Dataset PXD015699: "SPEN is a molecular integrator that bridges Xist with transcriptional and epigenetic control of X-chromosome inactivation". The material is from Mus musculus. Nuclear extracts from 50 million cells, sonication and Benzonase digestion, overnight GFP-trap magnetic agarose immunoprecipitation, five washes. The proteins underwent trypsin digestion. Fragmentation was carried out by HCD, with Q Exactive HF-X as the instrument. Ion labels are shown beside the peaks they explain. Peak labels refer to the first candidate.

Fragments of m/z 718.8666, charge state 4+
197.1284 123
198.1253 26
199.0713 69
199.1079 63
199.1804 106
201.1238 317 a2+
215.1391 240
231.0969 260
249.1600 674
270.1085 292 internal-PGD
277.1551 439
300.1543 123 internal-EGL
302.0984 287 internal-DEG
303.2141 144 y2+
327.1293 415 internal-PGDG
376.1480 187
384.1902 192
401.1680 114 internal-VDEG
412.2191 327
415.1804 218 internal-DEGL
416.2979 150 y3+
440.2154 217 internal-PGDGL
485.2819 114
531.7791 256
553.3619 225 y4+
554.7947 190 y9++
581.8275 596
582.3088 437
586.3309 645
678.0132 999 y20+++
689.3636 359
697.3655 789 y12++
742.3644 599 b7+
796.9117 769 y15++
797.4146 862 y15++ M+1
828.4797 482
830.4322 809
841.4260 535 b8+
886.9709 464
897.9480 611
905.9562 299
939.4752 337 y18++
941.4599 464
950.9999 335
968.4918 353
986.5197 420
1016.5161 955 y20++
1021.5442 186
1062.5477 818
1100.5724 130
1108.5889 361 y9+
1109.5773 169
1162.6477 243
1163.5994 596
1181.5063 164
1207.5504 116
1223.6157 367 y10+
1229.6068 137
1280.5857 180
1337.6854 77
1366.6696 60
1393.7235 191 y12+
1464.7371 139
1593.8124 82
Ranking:
- EVVDEGLVPGDGLGAAGLDSSFYAHLKR: fairly high, 90%
Calculated monoisotopic mass: 2871.4403 Da | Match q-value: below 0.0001 | From protein: General transcription factor 3C polypeptide 1 (Gtf3c1, Q8K284) | Location: 1097-1124 | Taxon: Mus musculus | Measured neutral mass: 2871.437 Da